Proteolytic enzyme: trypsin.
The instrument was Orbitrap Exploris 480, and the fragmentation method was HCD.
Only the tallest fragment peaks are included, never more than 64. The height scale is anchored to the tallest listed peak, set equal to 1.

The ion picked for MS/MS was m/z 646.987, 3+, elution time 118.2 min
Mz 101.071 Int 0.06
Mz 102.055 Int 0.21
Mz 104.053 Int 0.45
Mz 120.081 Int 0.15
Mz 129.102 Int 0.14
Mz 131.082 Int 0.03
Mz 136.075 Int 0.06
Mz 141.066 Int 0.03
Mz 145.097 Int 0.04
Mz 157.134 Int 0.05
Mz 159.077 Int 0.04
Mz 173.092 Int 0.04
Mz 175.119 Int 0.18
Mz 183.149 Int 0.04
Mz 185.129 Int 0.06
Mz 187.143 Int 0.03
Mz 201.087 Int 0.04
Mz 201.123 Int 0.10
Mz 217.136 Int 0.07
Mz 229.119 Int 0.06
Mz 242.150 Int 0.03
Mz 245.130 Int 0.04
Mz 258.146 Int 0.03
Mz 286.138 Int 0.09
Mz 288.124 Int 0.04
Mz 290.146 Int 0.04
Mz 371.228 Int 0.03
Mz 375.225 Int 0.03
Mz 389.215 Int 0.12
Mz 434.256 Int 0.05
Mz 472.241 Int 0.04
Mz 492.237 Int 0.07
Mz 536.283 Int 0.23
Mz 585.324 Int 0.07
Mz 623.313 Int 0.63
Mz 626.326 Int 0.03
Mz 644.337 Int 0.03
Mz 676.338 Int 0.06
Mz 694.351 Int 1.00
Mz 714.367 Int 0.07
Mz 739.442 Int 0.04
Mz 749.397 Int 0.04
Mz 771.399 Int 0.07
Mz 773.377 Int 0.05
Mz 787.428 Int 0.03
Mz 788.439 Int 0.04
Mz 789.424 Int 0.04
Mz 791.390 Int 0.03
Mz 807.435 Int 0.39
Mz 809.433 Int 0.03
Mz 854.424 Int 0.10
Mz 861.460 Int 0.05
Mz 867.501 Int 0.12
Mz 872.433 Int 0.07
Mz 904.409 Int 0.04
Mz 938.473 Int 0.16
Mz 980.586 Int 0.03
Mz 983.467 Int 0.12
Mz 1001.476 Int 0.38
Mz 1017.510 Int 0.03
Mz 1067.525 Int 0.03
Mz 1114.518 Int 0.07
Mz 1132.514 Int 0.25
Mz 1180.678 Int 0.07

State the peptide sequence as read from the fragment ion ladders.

Given a precursor m/z of 646.987 and a charge of 3+, the neutral mass equals 1937.939 Da.

y series | from C-terminus | start H2O + H+ (19.018):
y1 175.119: +156.101 = R
y2 290.146: +115.027 = D
y3 389.215: +99.069 = V
y4 536.283: +147.068 = F
y5 623.313: +87.030 = S
y6 694.351: +71.038 = A
y7 807.435: +113.084 = L/I
y8 938.473: +131.038 = M
y9 1067.525: +129.052 = E
From the last y ion up to MH+: 871.42 = residues left unassigned

The b-ion series, read from the N-terminus, with a start of 1.007 (one proton):
b2 229.119: +228.112 = possibly D + L/I, or E + V, or M + P
b4 472.241: +243.122 = possibly D + K, or R + S
b5 585.324: +113.083 = L/I
b6 714.367: +129.043 = E
b8 872.433: +158.066 = possibly A + S, or G + T
b9 1001.476: +129.043 = E
b10 1132.514: +131.038 = M

Result: [228.112][243.122]LE[158.066]EMLASFVDR, incomplete where a mass is shown. I and L are not distinguished.

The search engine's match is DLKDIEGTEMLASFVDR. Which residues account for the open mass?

228.112 = DL (calculated 228.111)
243.122 = KD (calculated 243.122)
158.066 = GT (calculated 158.069)
Calculated mass 1937.940 Da; observed 1937.939 Da.

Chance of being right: 0.99
Marked peaks: [(175.119, "y1"), (290.146, "y2"), (389.215, "y3"), (536.283, "y4"), (623.313, "y5"), (694.351, "y6"), (807.435, "y7"), (938.473, "y8"), (1067.525, "y9"), (229.119, "b2"), (472.241, "b4"), (585.324, "b5"), (714.367, "b6"), (872.433, "b8"), (1001.476, "b9"), (1132.514, "b10"), (676.338, "y6-H2O"), (789.424, "y7-H2O"), (854.424, "b8-H2O"), (983.467, "b9-H2O"), (492.237, "b9-H2O^2+"), (1114.518, "b10-H2O"), (201.123, "a2"), (131.082, "GT-CO internal"), (141.066, "GT-H2O internal"), (157.134, "LA-CO internal"), (159.077, "GT internal"), (185.129, "LA internal"), (217.136, "ML-CO internal"), (245.130, "ML internal"), (102.055, "E immonium"), (104.053, "M immonium"), (120.081, "F immonium")]